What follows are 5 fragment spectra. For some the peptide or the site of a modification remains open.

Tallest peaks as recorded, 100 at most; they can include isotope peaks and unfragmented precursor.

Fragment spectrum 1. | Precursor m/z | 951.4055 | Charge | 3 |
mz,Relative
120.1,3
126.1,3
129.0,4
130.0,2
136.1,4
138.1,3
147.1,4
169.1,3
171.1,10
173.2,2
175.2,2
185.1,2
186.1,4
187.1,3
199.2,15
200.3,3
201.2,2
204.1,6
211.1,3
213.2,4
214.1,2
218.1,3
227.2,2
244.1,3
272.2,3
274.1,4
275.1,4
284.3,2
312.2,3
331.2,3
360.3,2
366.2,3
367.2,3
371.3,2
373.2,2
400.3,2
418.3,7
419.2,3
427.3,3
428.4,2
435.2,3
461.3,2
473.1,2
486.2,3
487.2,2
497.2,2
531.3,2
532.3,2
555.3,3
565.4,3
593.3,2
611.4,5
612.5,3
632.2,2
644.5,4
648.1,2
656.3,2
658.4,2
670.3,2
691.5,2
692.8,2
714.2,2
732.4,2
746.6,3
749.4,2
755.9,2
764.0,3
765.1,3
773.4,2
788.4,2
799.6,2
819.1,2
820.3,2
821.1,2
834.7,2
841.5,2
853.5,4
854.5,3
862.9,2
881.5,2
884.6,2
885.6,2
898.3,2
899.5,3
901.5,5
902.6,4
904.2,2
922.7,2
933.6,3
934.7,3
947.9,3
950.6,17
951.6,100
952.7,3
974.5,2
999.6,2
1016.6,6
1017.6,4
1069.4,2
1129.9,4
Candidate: VVIDSDTEDS[Phospho]GS[Phospho]DENLDQELLSLAK
Conf.: 45%
Other candidates: VVIDS[Phospho]DTEDSGS[Phospho]DENLDQELLSLAK (prob. 15%); VVIDSDT[Phospho]EDSGS[Phospho]DENLDQELLSLAK (prob. 15%); VVIDSDT[Phospho]EDS[Phospho]GSDENLDQELLSLAK (prob. 10%)
Neutral mass: 2851.195 Da
Peak labels, taking the likeliest candidate: 147.1 y1; 331.2 y3; 418.3 y4; 531.3 y5; 644.5 y6; 773.4 y7; 901.5 y8; 1016.6 y9; 199.2 b2; 312.2 b3; 427.3 b4; 974.5 b9; 400.3 y4-H2O; 853.5 b15-H2O++; 171.1 a2; 284.3 a3; 419.2 y4 isotope; 1017.6 y9 isotope

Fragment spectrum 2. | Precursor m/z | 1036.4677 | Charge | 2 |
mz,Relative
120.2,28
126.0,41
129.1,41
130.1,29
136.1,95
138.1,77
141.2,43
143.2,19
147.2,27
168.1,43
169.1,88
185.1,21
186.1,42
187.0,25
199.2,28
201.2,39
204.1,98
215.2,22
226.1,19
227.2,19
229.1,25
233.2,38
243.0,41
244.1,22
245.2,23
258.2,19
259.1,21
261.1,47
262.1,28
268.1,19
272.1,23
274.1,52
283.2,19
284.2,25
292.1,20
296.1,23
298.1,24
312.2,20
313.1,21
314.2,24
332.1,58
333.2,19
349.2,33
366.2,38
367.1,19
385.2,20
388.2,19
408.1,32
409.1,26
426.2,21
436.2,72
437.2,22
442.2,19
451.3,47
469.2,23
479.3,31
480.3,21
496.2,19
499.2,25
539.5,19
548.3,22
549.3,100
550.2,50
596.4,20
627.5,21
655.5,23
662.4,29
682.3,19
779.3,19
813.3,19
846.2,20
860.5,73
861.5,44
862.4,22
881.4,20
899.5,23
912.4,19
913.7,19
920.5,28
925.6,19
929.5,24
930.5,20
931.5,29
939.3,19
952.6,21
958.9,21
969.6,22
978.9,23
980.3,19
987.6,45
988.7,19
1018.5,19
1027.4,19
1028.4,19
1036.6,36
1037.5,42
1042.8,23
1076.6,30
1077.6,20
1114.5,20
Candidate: APYFSGSSTFS[Phospho]PTILSSDK
Conf.: 95%
Monoisotopic mass: 2070.9187 Da | Matched intensity: 34% | Neutral mass: 2070.921 Da
Peak labels: 147.2 y1; 262.1 y2; 349.2 y3; 436.2 y4; 549.3 y5; 662.4 y6; 860.5 y8; 169.1 b2; 332.1 b3; 479.3 b4; 129.1 y1-H2O; 929.5 y9-H3PO4; 1076.6 y10-H3PO4; 314.2 b3-H2O; 548.3 b5-H2O; 779.3 b8-H2O; 1114.5 b11-H3PO4; 141.2 a2; 682.3 a7; 987.6 p-H3PO4++; 120.2 immonium F; 136.1 immonium Y; 437.2 y4 isotope; 861.5 y8 isotope; 1077.6 y10-H3PO4 isotope

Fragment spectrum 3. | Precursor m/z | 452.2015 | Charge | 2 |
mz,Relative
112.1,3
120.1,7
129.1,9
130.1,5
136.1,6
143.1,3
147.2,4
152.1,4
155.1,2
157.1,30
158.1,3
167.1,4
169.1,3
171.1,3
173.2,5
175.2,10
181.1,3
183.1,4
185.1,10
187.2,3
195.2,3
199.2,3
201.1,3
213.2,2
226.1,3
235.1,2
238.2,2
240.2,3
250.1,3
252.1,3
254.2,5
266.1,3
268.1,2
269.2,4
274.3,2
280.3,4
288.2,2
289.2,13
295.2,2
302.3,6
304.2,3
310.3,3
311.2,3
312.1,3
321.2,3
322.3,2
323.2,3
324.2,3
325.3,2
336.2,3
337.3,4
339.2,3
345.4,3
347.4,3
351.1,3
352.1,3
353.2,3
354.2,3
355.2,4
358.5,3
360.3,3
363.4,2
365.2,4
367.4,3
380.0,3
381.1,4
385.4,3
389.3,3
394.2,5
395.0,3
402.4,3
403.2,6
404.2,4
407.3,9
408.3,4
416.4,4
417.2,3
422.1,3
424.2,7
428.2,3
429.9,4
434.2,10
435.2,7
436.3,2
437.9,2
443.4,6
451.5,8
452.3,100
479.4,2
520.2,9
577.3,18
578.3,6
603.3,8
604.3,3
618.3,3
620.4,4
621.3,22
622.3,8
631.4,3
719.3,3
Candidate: ALTS[Phospho]FER
Conf.: 95%
Other candidates: ALT[Phospho]SFER (prob. 5%)
Monoisotopic mass: 902.3899 Da | Matched intensity: 22% | Neutral mass: 902.388 Da
Peak labels, taking the likeliest candidate: 175.2 y1; 304.2 y2; 618.3 y4; 719.3 y5; 185.1 b2; 520.2 y4-H3PO4; 621.3 y5-H3PO4; 167.1 b2-H2O; 355.2 b4-H3PO4; 631.4 b6-H3PO4; 157.1 a2; 443.4 p-H2O++; 120.1 immonium F; 622.3 y5-H3PO4 isotope

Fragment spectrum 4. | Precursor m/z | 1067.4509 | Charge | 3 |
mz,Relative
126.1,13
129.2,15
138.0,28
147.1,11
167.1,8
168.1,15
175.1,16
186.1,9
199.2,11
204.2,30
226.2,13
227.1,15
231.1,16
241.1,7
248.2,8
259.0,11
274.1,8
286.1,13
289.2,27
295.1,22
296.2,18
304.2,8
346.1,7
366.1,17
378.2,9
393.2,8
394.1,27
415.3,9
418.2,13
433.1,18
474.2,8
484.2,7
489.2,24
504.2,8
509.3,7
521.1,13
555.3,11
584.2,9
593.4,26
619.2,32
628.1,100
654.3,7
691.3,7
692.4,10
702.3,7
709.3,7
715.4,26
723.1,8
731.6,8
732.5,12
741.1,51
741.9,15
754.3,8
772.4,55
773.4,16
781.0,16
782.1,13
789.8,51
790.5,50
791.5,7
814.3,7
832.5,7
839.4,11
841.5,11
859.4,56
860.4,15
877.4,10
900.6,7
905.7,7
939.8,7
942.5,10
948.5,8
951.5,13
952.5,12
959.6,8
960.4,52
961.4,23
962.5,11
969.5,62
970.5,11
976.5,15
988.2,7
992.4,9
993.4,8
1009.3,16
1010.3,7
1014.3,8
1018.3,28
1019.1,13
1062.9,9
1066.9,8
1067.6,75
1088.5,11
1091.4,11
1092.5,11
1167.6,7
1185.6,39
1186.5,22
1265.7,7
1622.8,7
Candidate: SSEEVDGQHPAQEEVPES[Phospho]PQTSGPEAENR
Conf.: 99%
Monoisotopic mass: 3199.3215 Da | Matched intensity: 50% | Neutral mass: 3199.331 Da
Peak labels: 289.2 y2; 418.2 y3; 489.2 y4; 715.4 y6; 772.4 y7; 859.4 y8; 960.4 y9; 1088.5 y10; 1185.6 y11; 593.4 y11++; 789.8 y14++; 839.4 y15++; 304.2 b3; 433.1 b4; 832.5 b8; 969.5 b9; 1265.7 b12; 1622.8 b15; 754.3 y7-H2O; 841.5 y8-H2O; 942.5 y9-H2O; 1167.6 y11-H2O; 628.1 y12-H3PO4++; 692.4 y13-H3PO4++; 741.1 y14-H3PO4++; 781.0 y14-H2O++; 286.1 b3-H2O; 814.3 b8-H2O; 951.5 b9-H2O; 147.1 a2; 504.2 a5; 175.1 y1 or b2; 773.4 y7 isotope; 961.4 y9 isotope; 970.5 b9 isotope; 1186.5 y11 isotope

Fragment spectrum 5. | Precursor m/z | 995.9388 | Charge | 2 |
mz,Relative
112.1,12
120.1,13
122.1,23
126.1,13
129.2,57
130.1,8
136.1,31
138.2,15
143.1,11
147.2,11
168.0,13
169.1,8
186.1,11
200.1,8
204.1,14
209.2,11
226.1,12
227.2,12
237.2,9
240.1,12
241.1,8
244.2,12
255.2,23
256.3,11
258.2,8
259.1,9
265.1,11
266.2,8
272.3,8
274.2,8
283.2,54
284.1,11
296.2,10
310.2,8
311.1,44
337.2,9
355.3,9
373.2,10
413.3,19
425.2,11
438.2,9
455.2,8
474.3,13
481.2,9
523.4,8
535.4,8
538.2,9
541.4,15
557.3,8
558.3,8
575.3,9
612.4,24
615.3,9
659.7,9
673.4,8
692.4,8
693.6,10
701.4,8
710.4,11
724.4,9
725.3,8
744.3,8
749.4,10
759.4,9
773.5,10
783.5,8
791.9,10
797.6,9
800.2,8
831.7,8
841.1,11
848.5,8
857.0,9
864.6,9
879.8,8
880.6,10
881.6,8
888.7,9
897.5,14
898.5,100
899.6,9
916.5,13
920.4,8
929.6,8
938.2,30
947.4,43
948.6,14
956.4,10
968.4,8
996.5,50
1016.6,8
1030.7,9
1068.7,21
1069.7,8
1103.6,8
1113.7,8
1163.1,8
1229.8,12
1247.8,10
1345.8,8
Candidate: FYYTAGSSS[Phospho]PTHAKSAHV
Conf.: 65%
Other candidates: FYYTAGSS[Phospho]SPTHAKSAHV (prob. 20%); FYYTAGS[Phospho]SSPTHAKSAHV (prob. 10%)
Neutral mass: 1989.863 Da
Peak labels, taking the likeliest candidate: 255.2 y2; 413.3 y4; 541.4 y5; 612.4 y6; 749.4 y7; 1345.8 y13; 673.4 y13++; 759.4 y15++; 841.1 y16++; 311.1 b2; 474.3 b3; 575.3 b4; 237.2 y2-H2O; 929.6 y9-H2O; 1016.6 y10-H3PO4; 1103.6 y11-H3PO4; 557.3 b4-H2O; 283.2 a2; 136.1 immonium Y

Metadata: This one is from Homo sapiens. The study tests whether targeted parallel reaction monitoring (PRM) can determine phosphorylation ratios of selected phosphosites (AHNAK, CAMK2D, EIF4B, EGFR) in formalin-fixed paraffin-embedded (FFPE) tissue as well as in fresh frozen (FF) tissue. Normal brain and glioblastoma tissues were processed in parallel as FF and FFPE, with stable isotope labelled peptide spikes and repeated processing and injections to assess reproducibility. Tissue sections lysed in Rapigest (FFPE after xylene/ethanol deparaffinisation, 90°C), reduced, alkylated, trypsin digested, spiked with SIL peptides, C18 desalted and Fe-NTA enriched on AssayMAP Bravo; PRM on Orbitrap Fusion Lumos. Spectra were acquired on Orbitrap Fusion Lumos. Expect fragment mass errors of up to 0.5 m/z.